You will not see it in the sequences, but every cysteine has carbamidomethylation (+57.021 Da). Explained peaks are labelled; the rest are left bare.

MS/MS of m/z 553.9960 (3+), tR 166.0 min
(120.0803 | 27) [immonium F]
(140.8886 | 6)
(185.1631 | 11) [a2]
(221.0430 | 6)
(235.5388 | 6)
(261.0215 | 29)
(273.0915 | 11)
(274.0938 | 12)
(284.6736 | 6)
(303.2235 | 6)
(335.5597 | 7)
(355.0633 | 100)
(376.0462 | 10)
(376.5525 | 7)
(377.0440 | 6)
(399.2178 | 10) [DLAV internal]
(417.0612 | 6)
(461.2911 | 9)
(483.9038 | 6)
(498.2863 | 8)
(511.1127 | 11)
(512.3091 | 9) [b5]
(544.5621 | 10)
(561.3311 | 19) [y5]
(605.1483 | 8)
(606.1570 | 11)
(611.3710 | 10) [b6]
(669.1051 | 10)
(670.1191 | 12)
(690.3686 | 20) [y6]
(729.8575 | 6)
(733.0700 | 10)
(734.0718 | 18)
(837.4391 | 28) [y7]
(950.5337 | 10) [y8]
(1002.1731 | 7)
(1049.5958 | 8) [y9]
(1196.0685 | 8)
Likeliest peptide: VLDLAVVLFETATLR - 0.90
PTMs: none | Molecular formula: C77H130N18O22 | Calculated monoisotopic mass: 1658.9607 Da | Backbone bonds with an ion: 6 of 14 | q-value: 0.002 | Protein: Endoplasmin (HSP90B1, P14625) | Protein positions: 710-724 | Observed mass: 1658.966 Da | Residues the ladder does not order: V1-A5, T11-R15

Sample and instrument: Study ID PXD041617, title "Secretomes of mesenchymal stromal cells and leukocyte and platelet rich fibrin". Sample species: Homo sapiens. Conditions of this sample: material: L-PRF conditioned medium; extract: conditioned medium, 3 kDa ultrafiltration. The digesting enzyme was trypsin. Acquired on LTQ Orbitrap Elite with HCD.